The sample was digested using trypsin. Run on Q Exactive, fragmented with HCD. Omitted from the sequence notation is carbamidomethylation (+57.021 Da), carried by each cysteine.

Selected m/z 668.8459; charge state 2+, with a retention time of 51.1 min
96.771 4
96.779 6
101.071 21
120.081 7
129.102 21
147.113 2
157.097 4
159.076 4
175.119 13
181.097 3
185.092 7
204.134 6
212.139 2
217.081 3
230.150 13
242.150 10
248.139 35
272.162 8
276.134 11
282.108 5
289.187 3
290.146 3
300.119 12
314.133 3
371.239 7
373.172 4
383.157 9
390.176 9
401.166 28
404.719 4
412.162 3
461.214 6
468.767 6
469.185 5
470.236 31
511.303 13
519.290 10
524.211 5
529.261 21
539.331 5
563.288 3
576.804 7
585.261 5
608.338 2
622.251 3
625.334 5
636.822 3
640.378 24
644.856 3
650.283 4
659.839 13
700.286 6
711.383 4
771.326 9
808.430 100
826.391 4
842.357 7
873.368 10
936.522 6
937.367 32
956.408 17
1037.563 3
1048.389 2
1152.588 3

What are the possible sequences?
SPDTKPAEPAAPR
Confidence: high

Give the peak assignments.
- y1, 175.119
- y5, 511.303
- y7, 711.383
- y8, 808.430
- y8 2+, 404.719
- y9, 936.522
- y9 2+, 468.767
- y10, 1037.563
- y10 2+, 519.290
- y11 2+, 576.804
- y12 2+, 625.334
- b2, 185.092
- b3, 300.119
- b4, 401.166
- b5, 529.261
- b8, 826.391
- b3-H2O, 282.108
- b4-H2O, 383.157
- a2, 157.097
- a4, 373.172
- p-H2O 2+, 659.839
- internal TK-H2O, 212.139
- internal DT, 217.081
- internal TK, 230.150
- internal PDT, 314.133

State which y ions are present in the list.
y1, y5, y7, y8, y9, y10, y11 and y12.

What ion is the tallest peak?
For m/z 808.430, the assignment is y8: the last 8 residues (PAEPAAPR), charge 1+.

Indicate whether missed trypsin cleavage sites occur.
It has none.

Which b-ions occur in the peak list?
b2, b3, b4, b5 and b8.